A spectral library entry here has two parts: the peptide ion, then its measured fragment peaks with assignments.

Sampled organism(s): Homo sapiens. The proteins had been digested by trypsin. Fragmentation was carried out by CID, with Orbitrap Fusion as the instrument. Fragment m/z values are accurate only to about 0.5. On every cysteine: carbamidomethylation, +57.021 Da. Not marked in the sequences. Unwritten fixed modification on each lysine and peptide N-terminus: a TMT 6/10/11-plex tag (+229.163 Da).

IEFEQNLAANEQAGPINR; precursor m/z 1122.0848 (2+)
<mz>472.3</mz><i>58</i> <b2>
<mz>556.3</mz><i>40</i> <y5>
<mz>619.2</mz><i>22</i> <b3>
<mz>627.3</mz><i>30</i> <y6 or y12++>
<mz>748.2</mz><i>62</i> <b4>
<mz>749.4</mz><i>27</i> <b4 iso1>
<mz>755.3</mz><i>36</i> <y7>
<mz>756.4</mz><i>23</i> <y7 iso1>
<mz>867.2</mz><i>17</i> <y8-NH3>
<mz>876.2</mz><i>39</i> <b5>
<mz>877.5</mz><i>24</i> <y16-H2O++>
<mz>990.3</mz><i>57</i> <b6>
<mz>991.3</mz><i>48</i>
<mz>998.2</mz><i>37</i> <y9>
<mz>999.2</mz><i>32</i>
<mz>1056.1</mz><i>17</i>
<mz>1065.3</mz><i>19</i>
<mz>1066.6</mz><i>18</i>
<mz>1069.3</mz><i>83</i> <y10>
<mz>1070.3</mz><i>56</i> <y10 iso1>
<mz>1076.2</mz><i>28</i>
<mz>1078.0</mz><i>20</i>
<mz>1085.8</mz><i>19</i>
<mz>1088.2</mz><i>17</i>
<mz>1090.3</mz><i>42</i>
<mz>1091.0</mz><i>26</i>
<mz>1092.0</mz><i>17</i>
<mz>1093.8</mz><i>21</i>
<mz>1097.5</mz><i>21</i>
<mz>1099.5</mz><i>39</i>
<mz>1100.4</mz><i>20</i>
<mz>1101.6</mz><i>19</i>
<mz>1103.2</mz><i>64</i> <b7>
<mz>1104.2</mz><i>83</i>
<mz>1105.2</mz><i>100</i>
<mz>1113.5</mz><i>58</i>
<mz>1140.2</mz><i>59</i> <y11>
<mz>1141.3</mz><i>68</i>
<mz>1174.4</mz><i>58</i> <b8>
<mz>1175.5</mz><i>71</i>
<mz>1245.3</mz><i>35</i> <b9>
<mz>1246.5</mz><i>45</i>
<mz>1253.4</mz><i>28</i> <y12>
<mz>1254.4</mz><i>28</i>
<mz>1359.6</mz><i>21</i> <b10>
<mz>1360.6</mz><i>31</i>
<mz>1367.5</mz><i>27</i> <y13>
<mz>1368.5</mz><i>52</i>
<mz>1478.6</mz><i>28</i> <y14-NH3>
<mz>1479.7</mz><i>35</i>
<mz>1488.7</mz><i>32</i>
<mz>1489.7</mz><i>46</i>
<mz>1495.8</mz><i>32</i> <y14>
<mz>1496.7</mz><i>52</i>
<mz>1618.0</mz><i>31</i>
<mz>1624.8</mz><i>18</i> <y15>
<mz>1625.8</mz><i>44</i>
<mz>1689.1</mz><i>51</i>
<mz>1746.0</mz><i>33</i>
<mz>1755.8</mz><i>17</i>
<mz>1771.9</mz><i>25</i> <y16>
<mz>1772.9</mz><i>72</i>
<mz>1883.3</mz><i>23</i>
<mz>1901.2</mz><i>71</i>
Est. probability: 99%

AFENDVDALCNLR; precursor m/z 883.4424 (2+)
<mz>273.4</mz><i>2</i>
<mz>301.4</mz><i>7</i> <b1>
<mz>420.4</mz><i>3</i> <a2>
<mz>448.5</mz><i>6</i> <b2>
<mz>523.6</mz><i>2</i>
<mz>545.5</mz><i>7</i>
<mz>546.6</mz><i>2</i>
<mz>549.5</mz><i>4</i> <a3>
<mz>562.5</mz><i>4</i> <y4>
<mz>577.6</mz><i>15</i> <b3>
<mz>655.7</mz><i>2</i>
<mz>675.5</mz><i>4</i> <y5>
<mz>691.6</mz><i>7</i>
<mz>709.6</mz><i>2</i>
<mz>729.6</mz><i>4</i> <y6-NH3>
<mz>734.7</mz><i>2</i>
<mz>746.7</mz><i>100</i> <y6>
<mz>749.6</mz><i>6</i>
<mz>775.5</mz><i>2</i>
<mz>796.6</mz><i>3</i>
<mz>805.7</mz><i>2</i>
<mz>806.6</mz><i>53</i> <b5>
<mz>829.1</mz><i>2</i>
<mz>838.0</mz><i>8</i>
<mz>843.9</mz><i>2</i>
<mz>856.8</mz><i>2</i>
<mz>861.3</mz><i>11</i> <y7>
<mz>862.4</mz><i>7</i> <y7 iso1>
<mz>865.3</mz><i>2</i>
<mz>866.3</mz><i>2</i>
<mz>874.9</mz><i>8</i>
<mz>904.3</mz><i>3</i>
<mz>905.5</mz><i>10</i> <b6>
<mz>960.5</mz><i>45</i> <y8>
<mz>1003.4</mz><i>4</i> <b7-NH3>
<mz>1017.4</mz><i>4</i>
<mz>1020.6</mz><i>86</i> <b7>
<mz>1057.3</mz><i>2</i>
<mz>1075.7</mz><i>7</i> <y9>
<mz>1091.5</mz><i>15</i> <b8>
<mz>1172.3</mz><i>3</i>
<mz>1189.3</mz><i>16</i> <y10>
<mz>1190.5</mz><i>3</i>
<mz>1204.3</mz><i>11</i>
<mz>1205.4</mz><i>3</i>
<mz>1221.4</mz><i>4</i>
<mz>1318.5</mz><i>10</i> <y11>
<mz>1319.8</mz><i>2</i>
<mz>1364.5</mz><i>4</i> <b10>
<mz>1423.7</mz><i>2</i>
<mz>1465.6</mz><i>17</i> <y12>
<mz>1466.8</mz><i>5</i> <y12 iso1>
<mz>1478.7</mz><i>4</i> <b11>
<mz>1536.8</mz><i>6</i>
<mz>1590.8</mz><i>3</i>
<mz>1591.8</mz><i>6</i> <b12>
<mz>1592.8</mz><i>2</i> <b12 iso1>
<mz>1593.8</mz><i>2</i>
<mz>1607.8</mz><i>12</i>
<mz>1608.8</mz><i>12</i>
<mz>1609.8</mz><i>6</i>
<mz>1610.8</mz><i>8</i>
<mz>1611.8</mz><i>8</i>
<mz>1612.9</mz><i>2</i>
Est. probability: 99%